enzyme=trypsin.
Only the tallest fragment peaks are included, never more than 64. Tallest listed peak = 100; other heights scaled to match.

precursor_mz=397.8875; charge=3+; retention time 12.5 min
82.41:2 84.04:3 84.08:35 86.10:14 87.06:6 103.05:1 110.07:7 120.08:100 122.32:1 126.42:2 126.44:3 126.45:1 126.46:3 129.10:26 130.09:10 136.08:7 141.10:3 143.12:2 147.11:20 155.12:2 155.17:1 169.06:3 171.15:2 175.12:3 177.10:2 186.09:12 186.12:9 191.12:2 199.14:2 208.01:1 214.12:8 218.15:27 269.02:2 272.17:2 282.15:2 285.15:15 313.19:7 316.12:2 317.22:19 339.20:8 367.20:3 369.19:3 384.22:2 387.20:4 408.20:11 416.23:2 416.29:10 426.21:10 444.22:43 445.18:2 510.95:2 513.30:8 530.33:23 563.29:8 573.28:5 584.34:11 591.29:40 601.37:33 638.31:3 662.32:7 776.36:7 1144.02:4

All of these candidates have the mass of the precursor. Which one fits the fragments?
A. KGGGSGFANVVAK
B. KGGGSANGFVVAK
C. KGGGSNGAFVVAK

Answer: A
Count the b and y ions that match: 12 for A, 7 for B and 7 for C.

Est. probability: 0.99
Ions assigned: 84.08 [imm K-NH3] | 87.06 [imm N] | 120.08 [imm F] | 129.10 [y1-H2O] | 130.09 [y1-NH3] | 147.11 [y1] | 171.15 [int(VV-CO)] | 186.09 [int(AN)] | 186.12 [b2] | 199.14 [int(VV)] | 214.12 [int(NV)] | 218.15 [y2] | 282.15 [b4-H2O] | 285.15 [int(ANV)] | 313.19 [int(NVV)] | 317.22 [y3] | 369.19 [b5-H2O] | 384.22 [int(ANVV)] | 387.20 [b5] | 416.29 [y4] | 426.21 [b6-H2O] | 444.22 [b6] | 513.30 [y5-NH3] | 530.33 [y5] | 563.29 [a7] | 573.28 [b7-H2O] | 584.34 [y6-NH3] | 591.29 [b7] | 601.37 [y6] | 662.32 [b8] | 776.36 [b9]